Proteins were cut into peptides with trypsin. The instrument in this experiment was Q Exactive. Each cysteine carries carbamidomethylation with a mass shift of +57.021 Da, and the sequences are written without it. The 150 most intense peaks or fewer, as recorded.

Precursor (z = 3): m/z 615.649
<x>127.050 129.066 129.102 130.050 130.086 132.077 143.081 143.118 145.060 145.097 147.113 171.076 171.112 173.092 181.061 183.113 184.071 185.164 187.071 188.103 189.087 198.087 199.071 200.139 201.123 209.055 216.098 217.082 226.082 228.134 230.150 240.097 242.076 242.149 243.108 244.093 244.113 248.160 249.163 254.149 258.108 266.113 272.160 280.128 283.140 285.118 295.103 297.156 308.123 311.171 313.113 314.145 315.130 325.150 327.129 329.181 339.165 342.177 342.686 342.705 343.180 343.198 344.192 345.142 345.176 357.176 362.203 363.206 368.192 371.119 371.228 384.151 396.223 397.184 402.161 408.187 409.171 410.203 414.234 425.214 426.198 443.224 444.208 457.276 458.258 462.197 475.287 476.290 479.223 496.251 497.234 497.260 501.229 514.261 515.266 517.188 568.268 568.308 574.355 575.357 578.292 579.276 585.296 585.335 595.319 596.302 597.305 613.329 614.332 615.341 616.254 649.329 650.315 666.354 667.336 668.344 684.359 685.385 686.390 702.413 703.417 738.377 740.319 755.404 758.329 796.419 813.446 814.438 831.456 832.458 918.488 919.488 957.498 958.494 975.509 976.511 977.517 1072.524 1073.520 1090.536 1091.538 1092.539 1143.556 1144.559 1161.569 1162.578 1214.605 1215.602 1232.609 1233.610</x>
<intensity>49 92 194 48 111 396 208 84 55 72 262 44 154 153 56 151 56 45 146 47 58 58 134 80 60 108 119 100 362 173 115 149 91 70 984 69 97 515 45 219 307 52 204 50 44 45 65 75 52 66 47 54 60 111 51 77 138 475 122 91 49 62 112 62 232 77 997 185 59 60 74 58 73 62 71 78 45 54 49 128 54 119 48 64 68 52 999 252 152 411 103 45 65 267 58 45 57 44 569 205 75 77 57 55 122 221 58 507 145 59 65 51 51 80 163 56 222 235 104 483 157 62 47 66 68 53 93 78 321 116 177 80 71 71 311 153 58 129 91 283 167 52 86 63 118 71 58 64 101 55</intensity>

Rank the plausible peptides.
NQVTAVAADGSEQVINTK
Reliability: confident
Runners-up: none

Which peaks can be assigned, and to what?
147.113  y1
248.160  y2
362.203  y3
475.287  y4
574.355  y5
702.413  y6
831.456  y7
918.488  y8
975.509  y9
1090.536  y10
1161.569  y11
1232.609  y12
243.108  b2
342.177  b3
443.224  b4
514.261  b5
613.329  b6
684.359  b7
755.404  b8
129.102  y1-H2O
130.086  y1-NH3
230.150  y2-H2O
344.192  y3-H2O
345.176  y3-NH3
173.092  y3-NH3++
457.276  y4-H2O
458.258  y4-NH3
685.385  y6-NH3
342.705  y6-H2O++
343.198  y6-NH3++
813.446  y7-H2O
957.498  y9-H2O
1072.524  y10-H2O
1143.556  y11-H2O
1214.605  y12-H2O
226.082  b2-NH3
325.150  b3-NH3
425.214  b4-H2O
426.198  b4-NH3
496.251  b5-H2O
497.234  b5-NH3
595.319  b6-H2O
596.302  b6-NH3
667.336  b7-NH3
738.377  b8-NH3
585.335  a6
127.050  GS-H2O internal
143.081  AA internal
143.118  AV-CO internal
145.060  GS internal
171.112  AV internal
183.113  VT-H2O internal
187.071  AD internal
188.103  NT-CO internal
189.087  SE-CO internal
198.087  NT-H2O internal
199.071  SE-H2O internal
200.139  QV-CO internal
201.123  VT internal
216.098  NT internal
217.082  SE internal
228.134  QV internal
240.097  EQ-H2O internal
242.149  AVA internal
244.093  ADG internal
254.149  VTA-H2O internal
258.108  EQ internal
272.160  VTA internal
311.171  QVT-H2O internal
315.130  AADG internal
327.129  SEQ-H2O internal
329.181  QVT internal
339.165  EQV-H2O internal
345.142  SEQ internal
357.176  EQV internal
371.228  VTAV internal
402.161  GSEQ internal
444.208  SEQV internal
244.113  b2 iso1
249.163  y2 iso1
343.180  b3 iso1
363.206  y3 iso1
476.290  y4 iso1
515.266  b5 iso1
575.357  y5 iso1
597.305  b6-NH3 iso1
614.332  b6 iso1
615.341  b6 iso2
668.344  b7-NH3 iso1
686.390  y6-NH3 iso1
703.417  y6 iso1
832.458  y7 iso1
919.488  y8 iso1
958.494  y9-H2O iso1
976.511  y9 iso1
977.517  y9 iso2
1073.520  y10-H2O iso1
1091.538  y10 iso1
1092.539  y10 iso2
1144.559  y11-H2O iso1
1162.578  y11 iso1
1215.602  y12-H2O iso1
1233.610  y12 iso1